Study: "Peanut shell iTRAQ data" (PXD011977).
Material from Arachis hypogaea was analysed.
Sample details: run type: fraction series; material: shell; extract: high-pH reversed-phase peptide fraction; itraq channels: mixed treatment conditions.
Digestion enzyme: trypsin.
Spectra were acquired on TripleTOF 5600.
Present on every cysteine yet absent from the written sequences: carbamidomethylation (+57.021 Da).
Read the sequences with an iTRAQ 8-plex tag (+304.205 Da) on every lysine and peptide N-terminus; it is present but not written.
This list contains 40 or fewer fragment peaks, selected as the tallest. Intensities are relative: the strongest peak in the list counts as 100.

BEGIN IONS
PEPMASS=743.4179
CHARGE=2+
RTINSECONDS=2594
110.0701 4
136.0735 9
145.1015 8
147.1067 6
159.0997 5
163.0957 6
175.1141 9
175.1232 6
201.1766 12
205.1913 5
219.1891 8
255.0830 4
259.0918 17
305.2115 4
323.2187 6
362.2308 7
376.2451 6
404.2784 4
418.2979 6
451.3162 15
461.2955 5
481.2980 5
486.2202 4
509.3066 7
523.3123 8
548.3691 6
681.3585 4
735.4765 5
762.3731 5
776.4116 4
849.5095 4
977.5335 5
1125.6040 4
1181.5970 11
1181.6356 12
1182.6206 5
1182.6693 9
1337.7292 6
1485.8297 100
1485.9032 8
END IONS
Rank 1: GFLINVFSER - good
Molecular formula: C62[13C]7H108N17[15N]O18
Calculated mass: 1484.8294 Da
Mass error: -5.5 ppm
Share of listed intensity explained: 40%
Backbone bonds with an ion: 5 of 9
Neutral mass: 1484.821 Da
Residues whose order the peaks leave open: V6-S8, E9-R10
Peak labels: y8 977.5335, b1 +G 362.2308, b2 +F 509.3066, b4 +LI 735.4765, b5 +N 849.5095, b8 +VFS 1182.6693, a2 481.2980, p 1485.8297, intact tag 305.2115